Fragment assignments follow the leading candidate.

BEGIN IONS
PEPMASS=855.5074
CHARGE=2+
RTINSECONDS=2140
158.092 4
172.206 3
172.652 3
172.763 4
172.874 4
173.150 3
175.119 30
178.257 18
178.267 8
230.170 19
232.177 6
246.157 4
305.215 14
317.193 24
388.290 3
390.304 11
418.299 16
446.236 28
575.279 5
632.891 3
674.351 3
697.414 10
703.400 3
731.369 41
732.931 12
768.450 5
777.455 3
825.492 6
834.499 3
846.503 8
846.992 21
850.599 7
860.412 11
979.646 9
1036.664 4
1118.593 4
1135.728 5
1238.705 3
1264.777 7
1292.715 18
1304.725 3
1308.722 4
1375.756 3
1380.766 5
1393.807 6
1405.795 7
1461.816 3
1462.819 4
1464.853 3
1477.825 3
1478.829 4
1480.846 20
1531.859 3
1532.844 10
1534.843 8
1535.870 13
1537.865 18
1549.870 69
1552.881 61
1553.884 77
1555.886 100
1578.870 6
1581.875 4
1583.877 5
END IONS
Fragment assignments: [(175.119, "y1"), (246.157, "y2"), (317.193, "y3"), (446.236, "y4"), (575.279, "y5"), (674.351, "y6"), (731.369, "y7"), (860.412, "y8"), (1292.715, "y9"), (418.299, "b1"), (850.599, "b2"), (979.646, "b3"), (1036.664, "b4"), (1135.728, "b5"), (1264.777, "b6"), (632.891, "b6²⁺"), (1393.807, "b7"), (697.414, "b7²⁺"), (1464.853, "b8"), (732.931, "b8²⁺"), (768.450, "b9²⁺"), (158.092, "y1-NH3"), (390.304, "a1"), (846.503, "precursor-H2O²⁺"), (846.992, "precursor-NH3²⁺"), (305.215, "whole tag")]
ID: (+304.21)-IK(+304.21)EGVEEAAR - 99%
Modified residues: a TMTpro tag on the N-terminus and a TMTpro tag on K2; Formula: C62[13C]14H130N16[15N]4O23; Theoretical neutral mass: 1708.9969 Da; Error: +2.0 ppm; Share of listed intensity explained: 37%; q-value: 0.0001; Source protein: Mitochondrial import inner membrane translocase subunit TIM44 (Timm44, O35857); Taxon: Mus musculus; Order not shown by the fragments: none

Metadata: Sample source (organism): Mus musculus. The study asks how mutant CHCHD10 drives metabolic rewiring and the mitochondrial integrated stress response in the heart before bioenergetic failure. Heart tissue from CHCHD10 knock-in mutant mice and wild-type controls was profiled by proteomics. Experimental condition: material: heart. The enzyme used for digestion was trypsin. Mass spectrometer: Orbitrap Fusion Lumos. Fragmentation method: HCD.